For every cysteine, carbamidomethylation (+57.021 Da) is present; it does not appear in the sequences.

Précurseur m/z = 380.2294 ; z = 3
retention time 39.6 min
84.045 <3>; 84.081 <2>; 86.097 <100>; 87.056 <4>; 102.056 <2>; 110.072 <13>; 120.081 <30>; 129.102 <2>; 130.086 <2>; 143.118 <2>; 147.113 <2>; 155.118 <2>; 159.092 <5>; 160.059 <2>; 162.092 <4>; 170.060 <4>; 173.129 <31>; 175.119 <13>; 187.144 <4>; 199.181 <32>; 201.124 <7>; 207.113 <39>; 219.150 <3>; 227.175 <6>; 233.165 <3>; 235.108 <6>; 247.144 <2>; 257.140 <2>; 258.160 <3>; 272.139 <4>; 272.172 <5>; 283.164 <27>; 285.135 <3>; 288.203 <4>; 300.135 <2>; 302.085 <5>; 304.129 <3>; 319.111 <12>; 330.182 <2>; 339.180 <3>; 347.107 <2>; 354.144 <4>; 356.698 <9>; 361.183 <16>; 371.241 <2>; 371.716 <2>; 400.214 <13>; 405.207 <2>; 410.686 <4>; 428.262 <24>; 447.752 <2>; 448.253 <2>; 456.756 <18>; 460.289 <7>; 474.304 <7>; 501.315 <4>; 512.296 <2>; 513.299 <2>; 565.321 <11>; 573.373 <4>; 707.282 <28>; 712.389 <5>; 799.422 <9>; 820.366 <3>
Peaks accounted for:
ion	m/z
y1 +R	175.119
y2 +P	272.172
y3 +V	371.241
y4 +G	428.262
y5 +H	565.321
y5²⁺	283.164
y6 +F	712.389
y6²⁺	356.698
y7 +S	799.422
y7²⁺	400.214
y8²⁺ +L	456.756
y9²⁺ +I	513.299
b2 +LI	227.175
y8-H2O²⁺	447.752
a2	199.181
LS-CO internal	173.129
LS internal	201.124
SF-CO internal	207.113
SF internal	235.108
FH-CO internal	257.140
FH internal	285.135
immonium L/I	86.097
immonium H	110.072
immonium F	120.081
y8-H2O²⁺ iso1	448.253
Matches:
1. LILSFHGVPR (very strong)
PTMs: none
Theoretical neutral mass: 1137.6659 Da
Mass error: +0.4 ppm
Matched intensity: 71%
Bond coverage: 9 of 9
Protein: Ferrochelatase (hemH, Q0KCJ6)
Observed mass: 1137.666 Da
Residues the ladder does not order: none

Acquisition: Material from Cupriavidus necator H16 was analysed. Sample conditions: strain: H16 (DSM 428); genome: GCA_000009285.2; material: whole cells; setting: chemostat steady state; medium: minimal medium, ammonium limitation (fructose carbon source); dilution rate: 0.25 per hour. For digestion, trypsin was used. Instrument used: Q Exactive HF. Fragmentation used: HCD.